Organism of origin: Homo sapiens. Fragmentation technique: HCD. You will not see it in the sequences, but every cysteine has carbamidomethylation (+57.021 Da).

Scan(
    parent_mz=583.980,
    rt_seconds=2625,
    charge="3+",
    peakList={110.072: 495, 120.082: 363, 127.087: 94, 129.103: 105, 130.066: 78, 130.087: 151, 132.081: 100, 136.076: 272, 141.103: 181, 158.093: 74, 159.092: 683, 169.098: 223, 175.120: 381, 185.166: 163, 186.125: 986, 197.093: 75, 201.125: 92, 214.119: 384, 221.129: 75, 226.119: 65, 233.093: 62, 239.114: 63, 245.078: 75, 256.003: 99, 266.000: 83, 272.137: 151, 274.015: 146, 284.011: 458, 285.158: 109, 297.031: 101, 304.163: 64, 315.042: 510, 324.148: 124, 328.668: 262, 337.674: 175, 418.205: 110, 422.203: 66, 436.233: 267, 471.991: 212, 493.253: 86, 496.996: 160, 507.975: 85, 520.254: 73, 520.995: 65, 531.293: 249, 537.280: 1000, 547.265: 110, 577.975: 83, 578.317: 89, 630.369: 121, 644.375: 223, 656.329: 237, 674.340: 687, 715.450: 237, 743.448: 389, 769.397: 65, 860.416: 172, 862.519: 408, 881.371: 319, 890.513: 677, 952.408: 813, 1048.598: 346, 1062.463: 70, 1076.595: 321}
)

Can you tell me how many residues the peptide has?
A total of 13 residues.

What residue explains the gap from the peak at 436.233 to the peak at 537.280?
Gap 101.047: threonine (T), residue mass 101.048.

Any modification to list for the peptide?
Yes, the peptide carries carbamylation on the N-terminus.

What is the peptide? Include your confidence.
* (carb)-KRKSSLFWHTFNR 90%

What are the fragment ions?
537.280 [y4] | 674.340 [y5] | 159.092 [immonium W] | 890.513 [b7] | 110.072 [immonium H] | 743.448 [b6] | 175.120 [y1] | 120.082 [immonium F] | 1076.595 [b8] | 436.233 [y3] | 328.668 [y5-H2O^2] | 656.329 [y5-H2O] | 337.674 [y5^2] | 860.416 [y6] | 272.137 [y2-NH3] | 324.148 [int WH] | 630.369 [b5] | 201.125 [int SL] | 578.317 [prec-NH3^3] | 577.975 [prec-H2O^3] | 158.093 [y1-NH3] | 520.254 [y4-NH3] | 422.203 [y6-NH3^2] | 239.114 [int HT]

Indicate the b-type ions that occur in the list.
b5, b6, b7 and b8.

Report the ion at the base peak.
The identity of the m/z 537.280 peak is y4: the last 4 residues (TFNR), charge 1+.

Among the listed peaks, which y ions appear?
y1, y3, y4, y5 and y6.